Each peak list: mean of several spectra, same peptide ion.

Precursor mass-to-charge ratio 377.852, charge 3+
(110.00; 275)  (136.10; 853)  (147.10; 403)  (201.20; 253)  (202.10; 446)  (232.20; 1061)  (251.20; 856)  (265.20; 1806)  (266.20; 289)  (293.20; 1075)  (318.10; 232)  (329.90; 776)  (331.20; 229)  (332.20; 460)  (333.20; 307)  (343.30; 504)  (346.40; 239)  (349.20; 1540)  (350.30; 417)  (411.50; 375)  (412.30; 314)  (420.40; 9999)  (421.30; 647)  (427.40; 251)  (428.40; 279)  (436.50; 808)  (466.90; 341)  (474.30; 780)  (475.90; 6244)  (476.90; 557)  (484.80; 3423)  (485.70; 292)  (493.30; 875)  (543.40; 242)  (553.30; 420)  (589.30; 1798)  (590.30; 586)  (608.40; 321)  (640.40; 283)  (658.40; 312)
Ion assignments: 232.20: y_2; 474.30: y_4; 589.30: y_5; 420.40: y_7²⁺; 484.80: y_8²⁺; 293.20: b_2; 543.40: b_4; 658.40: b_5; 329.90: b_5²⁺; 343.30: y_3-H2O; 475.90: y_8-H2O²⁺; 265.20: a_2; 110.00: immonium H; 136.10: immonium Y; 590.30: y_5+i
Best hit: YEIHDIEGR
Est. probability: 98%
Mods: none
Formula: C49H74N14O17
Protein: Uncharacterized serine protease YdgD (ydgD, P76176)
Residues: 111-119
Species: Escherichia coli
Stretches of unproven order: I3-H4, I6-E7, G8-R9

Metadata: The sample was taken from Escherichia coli. Fragmentation: CID. Fragments were measured at unit resolution, so match them within 0.5 m/z.